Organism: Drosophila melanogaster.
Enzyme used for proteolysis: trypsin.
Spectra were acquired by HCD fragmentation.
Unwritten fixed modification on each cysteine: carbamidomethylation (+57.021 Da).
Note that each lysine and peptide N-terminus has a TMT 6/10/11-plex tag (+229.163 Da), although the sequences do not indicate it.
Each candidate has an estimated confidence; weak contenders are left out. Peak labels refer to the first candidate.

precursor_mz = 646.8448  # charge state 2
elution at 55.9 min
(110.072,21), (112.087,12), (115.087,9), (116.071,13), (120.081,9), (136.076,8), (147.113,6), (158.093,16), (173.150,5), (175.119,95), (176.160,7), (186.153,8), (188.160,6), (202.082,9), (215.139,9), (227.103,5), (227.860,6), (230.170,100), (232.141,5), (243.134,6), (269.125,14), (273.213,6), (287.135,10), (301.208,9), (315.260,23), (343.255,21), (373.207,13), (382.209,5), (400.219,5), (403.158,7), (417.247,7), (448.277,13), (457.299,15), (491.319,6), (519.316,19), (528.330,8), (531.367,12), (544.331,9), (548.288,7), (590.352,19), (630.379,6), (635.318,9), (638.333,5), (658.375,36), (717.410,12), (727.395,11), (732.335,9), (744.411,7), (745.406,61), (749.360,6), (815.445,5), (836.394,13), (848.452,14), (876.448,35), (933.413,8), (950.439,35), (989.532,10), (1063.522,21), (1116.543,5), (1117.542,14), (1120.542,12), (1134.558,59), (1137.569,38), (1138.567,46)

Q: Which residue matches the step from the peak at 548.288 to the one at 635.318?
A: Observed 87.030, residue mass 87.032, matched to serine (S).

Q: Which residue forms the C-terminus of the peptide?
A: The residue is arginine (R).

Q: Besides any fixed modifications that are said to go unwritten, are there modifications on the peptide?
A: None to report.

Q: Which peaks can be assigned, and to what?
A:
ion	m/z
immonium R-NH3	112.087
y(1)-NH3	158.093
y(1)	175.119
internal NS	202.082
internal LE-CO	215.139
intact tag	230.170
internal LE	243.134
y(2)-NH3	287.135
a(1)	315.260
b(1)	343.255
y(3)-NH3	400.219
internal NSNS	403.158
y(3)	417.247
b(2)	457.299
b(3)	544.331
y(4)	548.288
a(4)	630.379
y(5)	635.318
precursor-NH3^2+	638.333
b(4)	658.375
a(5)	717.410
b(5)-H2O	727.395
y(6)-NH3	732.335
b(5)	745.406
y(6)	749.360
y(7)	836.394
a(6)	848.452
b(6)	876.448
y(8)-NH3	933.413
y(8)	950.439
b(7)	989.532

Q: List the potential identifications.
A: INSNSMLER, 0.99

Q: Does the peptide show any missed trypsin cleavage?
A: The peptide contains none.

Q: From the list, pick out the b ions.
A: b1, b2, b3, b4, b5, b6 and b7.

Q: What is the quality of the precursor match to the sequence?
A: m/z (calc) = 646.8451; error = -0.5 ppm.